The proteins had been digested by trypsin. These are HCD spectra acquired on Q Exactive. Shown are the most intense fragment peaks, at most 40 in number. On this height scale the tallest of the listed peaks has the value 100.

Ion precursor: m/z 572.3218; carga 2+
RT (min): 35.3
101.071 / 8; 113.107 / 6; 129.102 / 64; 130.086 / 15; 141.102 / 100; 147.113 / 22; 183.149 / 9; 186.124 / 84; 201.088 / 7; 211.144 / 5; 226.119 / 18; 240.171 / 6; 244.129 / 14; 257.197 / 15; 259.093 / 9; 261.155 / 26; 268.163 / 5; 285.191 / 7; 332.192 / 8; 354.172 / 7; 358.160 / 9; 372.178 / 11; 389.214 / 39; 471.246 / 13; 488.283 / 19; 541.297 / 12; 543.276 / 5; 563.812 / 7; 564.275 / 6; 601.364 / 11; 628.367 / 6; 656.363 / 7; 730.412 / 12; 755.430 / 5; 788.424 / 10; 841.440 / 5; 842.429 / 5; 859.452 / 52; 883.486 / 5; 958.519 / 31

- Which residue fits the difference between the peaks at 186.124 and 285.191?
  The two peaks differ by 99.067; this matches valine (V), residue mass 99.068.

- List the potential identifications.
  [+57.0215]-KVEEIVGANK
Certainty: strong, 85%
Competing matches: none in contention

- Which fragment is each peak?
  129.10 -> y1-H2O, 130.09 -> y1-NH3, 147.11 -> y1, 186.12 -> b1, 244.13 -> y2-NH3, 257.20 -> a2, 259.09 -> EE internal, 261.16 -> y2, 268.16 -> b2-NH3, 285.19 -> b2, 332.19 -> y3, 358.16 -> VEE internal, 372.18 -> EEI internal, 389.21 -> y4, 471.25 -> y9-NH3²⁺, 488.28 -> y5, 543.28 -> b4, 563.81 -> parent-NH3²⁺, 601.36 -> y6, 628.37 -> a5, 656.36 -> b5, 730.41 -> y7, 755.43 -> b6, 841.44 -> y8-H2O, 842.43 -> y8-NH3, 859.45 -> y8, 883.49 -> b8, 958.52 -> y9

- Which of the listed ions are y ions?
  y1, y2, y3, y4, y5, y6, y7, y8 and y9.